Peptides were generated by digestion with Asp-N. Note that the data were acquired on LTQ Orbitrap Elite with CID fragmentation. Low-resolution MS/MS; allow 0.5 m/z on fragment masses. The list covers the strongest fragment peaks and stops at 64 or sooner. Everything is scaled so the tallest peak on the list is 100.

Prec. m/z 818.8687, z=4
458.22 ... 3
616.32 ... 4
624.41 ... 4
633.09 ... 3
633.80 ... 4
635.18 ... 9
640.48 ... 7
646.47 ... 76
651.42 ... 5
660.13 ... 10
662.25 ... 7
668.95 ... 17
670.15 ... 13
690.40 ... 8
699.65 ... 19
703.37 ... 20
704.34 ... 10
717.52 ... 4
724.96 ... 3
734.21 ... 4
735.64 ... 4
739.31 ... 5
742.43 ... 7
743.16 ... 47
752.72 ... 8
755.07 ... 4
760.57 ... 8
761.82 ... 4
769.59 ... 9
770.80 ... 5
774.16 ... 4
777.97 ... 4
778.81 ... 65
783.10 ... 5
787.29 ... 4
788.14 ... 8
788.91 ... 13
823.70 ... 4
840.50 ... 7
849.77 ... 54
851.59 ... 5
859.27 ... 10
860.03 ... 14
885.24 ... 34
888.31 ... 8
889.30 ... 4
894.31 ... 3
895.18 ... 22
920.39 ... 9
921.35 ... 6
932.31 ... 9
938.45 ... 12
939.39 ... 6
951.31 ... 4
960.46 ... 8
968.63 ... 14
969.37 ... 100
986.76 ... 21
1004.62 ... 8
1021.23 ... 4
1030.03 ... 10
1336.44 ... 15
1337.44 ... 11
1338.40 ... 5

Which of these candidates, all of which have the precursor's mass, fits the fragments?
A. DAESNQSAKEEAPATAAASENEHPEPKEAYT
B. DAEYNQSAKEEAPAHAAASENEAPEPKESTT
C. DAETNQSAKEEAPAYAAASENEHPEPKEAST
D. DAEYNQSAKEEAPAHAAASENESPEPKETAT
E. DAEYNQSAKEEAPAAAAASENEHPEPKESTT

It is E, DAEYNQSAKEEAPAAAAASENEHPEPKESTT.

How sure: confident
Peak assignments:
969.37	y19++
646.47	y19+++
778.81	y14++
849.77	y16++
743.16	y13++
885.24	y17++
895.18	b18++
986.76	y28+++
703.37	b6-H2O
699.65	y12++
668.95	b12++
1336.44	b12
938.45	b19++
1337.44	b12 iso1
704.34	b6-H2O iso1
859.27	b17++
920.39	y18++
635.18	y11++
932.31	y27+++
888.31	y8
1004.62	y20++
662.25	y6
889.30	y8 iso1